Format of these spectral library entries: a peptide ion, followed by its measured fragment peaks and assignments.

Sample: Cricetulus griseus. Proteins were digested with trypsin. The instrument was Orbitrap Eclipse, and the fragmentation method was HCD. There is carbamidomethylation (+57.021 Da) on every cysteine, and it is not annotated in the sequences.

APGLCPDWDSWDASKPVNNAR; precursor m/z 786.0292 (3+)
174.159: 8 | 175.117: 10 <y1> | 203.102: 22 | 216.133: 9 <int. SK> | 226.118: 17 <b3> | 240.168: 7
268.163: 10 <int. PGL> | 279.094: 6 | 311.208: 18 <a4> | 335.680: 5 <y6(2+)> | 339.199: 13 <b4> | 399.729: 6 <y7(2+)>
408.220: 6 | 428.192: 11 <int. PGLC> | 471.237: 7 <a5> | 499.233: 18 <b5> | 514.186: 7 | 570.283: 6
657.340: 5 | 670.362: 100 <y6> | 672.837: 6 <y12(2+)> | 673.336: 18 | 673.636: 7 | 679.832: 5
722.370: 34 | 724.361: 5 | 728.845: 6 | 730.342: 8 <y13(2+)> | 733.400: 33 | 741.872: 6
742.376: 7 | 750.387: 7 | 762.355: 26 | 762.685: 45 | 768.391: 23 | 776.895: 7
798.459: 7 <y7> | 823.375: 13 <y14(2+)> | 885.486: 16 <y8> | 886.475: 9 | 902.325: 7 | 920.905: 10 <y16-17(2+)>
929.427: 70 <y16(2+)> | 947.470: 8 | 956.502: 12 <y9> | 980.498: 12 | 996.452: 7 | 1000.912: 6 <y17-17(2+)>
1009.442: 28 <y17(2+)> | 1060.555: 6 | 1071.554: 21 <y10> | 1072.533: 10 | 1079.568: 5 | 1094.481: 11 <y19(2+)>
1095.009: 18 | 1095.473: 13 | 1099.438: 6 <b10> | 1100.468: 5 | 1159.515: 5 | 1168.594: 8
1257.597: 6 | 1345.643: 6 | 1459.670: 6 <y13> | 1460.689: 6
Reliability: 0.99

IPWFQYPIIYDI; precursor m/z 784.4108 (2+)
176.508: 6 | 183.149: 9 <a2> | 201.123: 30 | 211.144: 12 <b2> | 229.120: 8 <y2-18> | 233.092: 13
247.128: 71 <y2> | 249.160: 21 <int. IY-28> | 251.101: 31 <int. YD-28> | 256.144: 7 <int. PW-28> | 277.155: 10 <int. IY> | 279.097: 73 <int. YD>
284.141: 12 <int. PW> | 324.229: 11 <int. PII> | 374.206: 6 <int. YPI> | 392.182: 25 <y3-18> | 410.191: 21 <y3> | 418.208: 9
431.205: 15 <int. PWF> | 439.205: 5 | 466.738: 14 | 502.260: 6 | 544.294: 7 <b4> | 552.286: 6
559.265: 26 <int. PWFQ> | 602.314: 9 <int. PIIYD> | 625.272: 5 <int. WFQY> | 672.353: 34 <b5> | 694.331: 10 | 705.305: 5
722.329: 48 <int. PWFQY> | 807.421: 18 <a6> | 818.410: 6 | 827.966: 6 | 835.413: 100 <b6> | 932.461: 19 <b7>
1018.547: 8 | 1045.549: 95 <b8> | 1130.655: 6 | 1158.630: 29 <b9>
Reliability: 0.99

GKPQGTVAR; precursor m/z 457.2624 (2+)
101.071: 4 <immonium Q> | 110.071: 3 | 115.087: 3 | 127.086: 1 | 129.091: 1 | 129.102: 57
130.086: 2 | 136.076: 2 | 139.086: 2 | 141.102: 3 | 143.117: 1 <int. VA-28> | 147.112: 4
169.097: 5 <b2-17> | 171.112: 2 <int. VA> | 175.118: 6 <y1> | 183.112: 1 | 186.123: 22 <b2> | 198.123: 2
200.141: 2 | 211.106: 2 | 226.118: 10 <b5-17(2+)> | 228.134: 3 | 246.153: 1 <y2> | 265.163: 1 <b3-18>
266.148: 2 <b3-17> | 276.155: 1 | 283.178: 1 <b3> | 303.214: 1 | 316.179: 1 <y6(2+)> | 335.182: 1
343.681: 1 | 345.225: 1 <y3> | 348.665: 1 | 355.699: 2 <y7-18(2+)> | 356.191: 11 <y7-17(2+)> | 364.705: 100 <y7(2+)>
394.209: 1 <b4-17> | 408.215: 2 | 413.203: 1 | 429.251: 1 | 440.229: 1 | 446.270: 1 <y4>
447.716: 1 | 448.750: 1 <parent-17(2+)> | 451.581: 1 | 462.258: 1 | 503.203: 1 | 503.292: 18 <y5>
528.311: 1 | 529.313: 1 | 559.306: 7 | 614.323: 2 <y6-17> | 631.348: 14 <y6> | 669.346: 1
670.339: 2 | 686.352: 2 | 710.385: 1 <y7-18> | 711.380: 2 <y7-17> | 728.402: 56 <y7> | 744.394: 1
784.369: 1 | 785.459: 1 | 800.425: 1 | 801.402: 3
Reliability: 0.99

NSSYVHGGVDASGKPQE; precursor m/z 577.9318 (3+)
157.061: 14 | 158.092: 14 | 169.060: 19 | 171.112: 54 | 174.086: 30 <a2> | 175.119: 15
176.034: 15 | 186.087: 70 | 202.081: 23 <b2> | 221.084: 17 | 223.154: 47 | 226.118: 32
240.097: 14 | 242.149: 19 | 246.180: 27 | 251.149: 35 | 257.124: 22 | 260.195: 12
271.177: 16 | 299.061: 13 | 299.172: 14 | 300.063: 14 | 341.146: 14 | 355.068: 44
356.069: 78 | 373.171: 65 <y3> | 388.217: 45 | 413.722: 30 | 428.727: 100 | 457.239: 77
475.249: 31 | 492.761: 21 | 512.264: 11 | 521.268: 23 | 558.288: 20 <y5> | 560.295: 11
564.298: 11 | 568.809: 41 | 569.309: 51 | 569.789: 30 | 570.282: 15 | 574.317: 12
591.280: 25 <y12(2+)> | 606.292: 25 | 631.337: 68 | 645.320: 41 <y6> | 716.358: 22 <y7> | 742.370: 17
759.402: 22 | 765.864: 21 <y15(2+)> | 766.354: 15 | 769.353: 71 | 804.420: 12 | 809.380: 23 <y16(2+)>
826.439: 19 | 831.385: 18 <y8> | 856.452: 68 | 898.403: 32 | 905.464: 78 | 913.469: 60
969.431: 41 | 970.450: 18 <y10-17> | 1018.544: 28 | 1041.527: 31
Reliability: 0.99